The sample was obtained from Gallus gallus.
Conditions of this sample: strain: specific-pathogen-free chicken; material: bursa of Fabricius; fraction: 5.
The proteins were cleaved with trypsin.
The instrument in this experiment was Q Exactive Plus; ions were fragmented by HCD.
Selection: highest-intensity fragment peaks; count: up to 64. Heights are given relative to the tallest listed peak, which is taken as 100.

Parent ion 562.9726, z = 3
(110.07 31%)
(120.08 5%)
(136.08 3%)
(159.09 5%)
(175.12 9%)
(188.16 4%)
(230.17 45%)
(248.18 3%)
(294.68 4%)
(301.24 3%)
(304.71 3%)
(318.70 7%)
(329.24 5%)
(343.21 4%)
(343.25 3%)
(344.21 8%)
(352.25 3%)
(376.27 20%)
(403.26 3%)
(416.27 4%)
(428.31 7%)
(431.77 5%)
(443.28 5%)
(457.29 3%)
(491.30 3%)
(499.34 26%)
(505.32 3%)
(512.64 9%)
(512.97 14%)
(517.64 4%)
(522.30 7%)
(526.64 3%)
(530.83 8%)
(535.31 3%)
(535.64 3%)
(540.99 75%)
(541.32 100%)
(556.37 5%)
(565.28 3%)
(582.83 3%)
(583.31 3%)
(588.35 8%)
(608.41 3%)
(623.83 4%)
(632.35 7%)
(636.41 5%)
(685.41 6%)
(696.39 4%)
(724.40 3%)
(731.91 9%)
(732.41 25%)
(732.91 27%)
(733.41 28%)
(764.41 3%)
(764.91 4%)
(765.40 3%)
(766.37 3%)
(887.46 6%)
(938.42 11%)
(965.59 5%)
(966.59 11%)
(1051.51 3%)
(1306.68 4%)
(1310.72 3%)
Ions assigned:
175.12  y_1
522.30  y_4
766.37  y_6
938.42  y_8
1051.51  y_9
329.24  b_1
428.31  b_2
499.34  b_3
636.41  b_4
318.70  b_4++
583.31  b_9++
301.24  a_1
110.07  immonium H
120.08  immonium F
230.17  tag ion
Likeliest peptide: (tmt)-VVAHIGDEDFTVR - near certain, 99%
Molecular formula: C72[13C]4H120N19[15N]O23
Precursor error: +1.2 ppm
Bond coverage: 8 of 12
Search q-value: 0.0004